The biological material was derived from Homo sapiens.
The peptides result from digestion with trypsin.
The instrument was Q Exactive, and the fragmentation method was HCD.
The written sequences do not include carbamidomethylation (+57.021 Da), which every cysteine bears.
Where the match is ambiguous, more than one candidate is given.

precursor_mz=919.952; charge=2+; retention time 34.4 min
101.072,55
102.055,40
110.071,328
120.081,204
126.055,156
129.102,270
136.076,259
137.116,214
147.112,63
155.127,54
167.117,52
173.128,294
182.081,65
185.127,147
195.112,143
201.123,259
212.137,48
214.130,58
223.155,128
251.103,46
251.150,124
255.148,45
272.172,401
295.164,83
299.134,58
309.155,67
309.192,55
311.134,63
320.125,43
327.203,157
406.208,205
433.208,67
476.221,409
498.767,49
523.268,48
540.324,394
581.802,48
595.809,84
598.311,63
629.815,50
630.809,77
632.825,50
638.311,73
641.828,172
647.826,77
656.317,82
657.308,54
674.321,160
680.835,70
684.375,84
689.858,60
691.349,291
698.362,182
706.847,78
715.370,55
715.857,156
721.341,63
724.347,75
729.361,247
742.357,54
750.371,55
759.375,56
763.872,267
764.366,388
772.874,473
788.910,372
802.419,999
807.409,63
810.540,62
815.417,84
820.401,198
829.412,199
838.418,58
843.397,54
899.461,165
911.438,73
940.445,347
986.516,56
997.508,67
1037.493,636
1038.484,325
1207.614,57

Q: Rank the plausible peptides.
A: FDGRPTKPPPNSYSLY - highly likely, 90%

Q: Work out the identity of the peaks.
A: 120.081 = immonium F, 136.076 = immonium Y, 167.117 = internal PP-CO, 173.128 = internal SL-CO, 182.081 = y(1), 195.112 = internal PP, 201.123 = internal SL, 214.130 = internal GR, 251.103 = internal SY, 295.164 = y(2), 299.134 = internal PNS, 309.155 = internal PPN, 309.192 = internal PTK-H2O, 320.125 = b(3), 327.203 = internal PTK, 406.208 = internal PPPN, 476.221 = b(4), 498.767 = b(9)^2+, 595.809 = b(11)-NH3^2+, 647.826 = b(12)^2+, 656.317 = b(6)-H2O, 657.308 = b(6)-NH3, 674.321 = b(6), 729.361 = b(13)^2+, 763.872 = b(14)-H2O^2+, 764.366 = b(14)-NH3^2+, 772.874 = b(14)^2+, 788.910 = y(14)^2+, 802.419 = b(7), 820.401 = b(15)-H2O^2+, 829.412 = b(15)^2+, 843.397 = y(7), 899.461 = b(8), 911.438 = precursor-NH3^2+, 940.445 = y(8), 1037.493 = y(9), 1207.614 = b(11)

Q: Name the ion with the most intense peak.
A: mz=802.419; ion=b(7); description=the first 7 residues (FDGRPTK), charge 1+